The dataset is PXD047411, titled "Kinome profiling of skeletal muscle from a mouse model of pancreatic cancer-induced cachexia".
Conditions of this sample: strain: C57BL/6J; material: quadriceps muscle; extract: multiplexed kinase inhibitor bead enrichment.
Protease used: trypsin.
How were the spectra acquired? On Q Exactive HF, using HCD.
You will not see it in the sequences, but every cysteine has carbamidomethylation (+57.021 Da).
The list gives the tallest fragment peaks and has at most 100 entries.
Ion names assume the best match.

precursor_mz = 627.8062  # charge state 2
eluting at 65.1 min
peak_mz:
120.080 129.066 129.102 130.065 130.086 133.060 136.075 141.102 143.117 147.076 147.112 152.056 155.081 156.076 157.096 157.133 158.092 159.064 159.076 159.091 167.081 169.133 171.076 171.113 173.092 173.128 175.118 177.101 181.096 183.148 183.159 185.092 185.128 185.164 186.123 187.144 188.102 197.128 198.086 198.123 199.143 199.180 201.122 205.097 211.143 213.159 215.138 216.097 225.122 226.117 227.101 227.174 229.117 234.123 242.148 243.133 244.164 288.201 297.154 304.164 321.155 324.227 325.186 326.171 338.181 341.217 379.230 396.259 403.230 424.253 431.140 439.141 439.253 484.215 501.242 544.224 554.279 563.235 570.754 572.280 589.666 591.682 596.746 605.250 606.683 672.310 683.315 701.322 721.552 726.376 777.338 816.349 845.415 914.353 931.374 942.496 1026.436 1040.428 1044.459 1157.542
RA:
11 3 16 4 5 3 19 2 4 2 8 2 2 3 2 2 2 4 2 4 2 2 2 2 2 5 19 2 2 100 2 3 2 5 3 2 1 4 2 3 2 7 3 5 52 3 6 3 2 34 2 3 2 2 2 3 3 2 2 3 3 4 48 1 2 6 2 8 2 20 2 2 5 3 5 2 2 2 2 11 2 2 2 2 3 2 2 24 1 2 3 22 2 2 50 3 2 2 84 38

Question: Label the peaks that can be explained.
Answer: 175.12 [y1 +R], 338.18 [y2 +Y], 501.24 [y3 +Y], 572.28 [y4 +A], 701.32 [y5 +E], 816.35 [y6 +D], 931.37 [y7 +D], 1044.46 [y8 +L], 1157.54 [y9 +L], 211.14 [b2 +PL], 324.23 [b3 +L], 439.25 [b4 +D], 554.28 [b5 +D], 683.32 [b6 +E], 158.09 [y1-NH3], 321.16 [y2-NH3], 484.22 [y3-NH3], 914.35 [y7-NH3], 183.15 [a2], 199.18 [int LL-CO], 201.12 [int LD-CO], 227.17 [int LL], 229.12 [int LD], 431.14 [int DDEA], 136.08 [Imm-Y]

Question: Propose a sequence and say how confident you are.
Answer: {"PLLDDEAYYR": 0.90}

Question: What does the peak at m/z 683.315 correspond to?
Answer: You are looking at b6 at m/z 683.315, which corresponds to the first 6 residues (PLLDDE), charge 1+.

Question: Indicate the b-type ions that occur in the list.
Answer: b2, b3, b4, b5 and b6.

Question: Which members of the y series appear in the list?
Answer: y1, y2, y3, y4, y5, y6, y7, y8 and y9.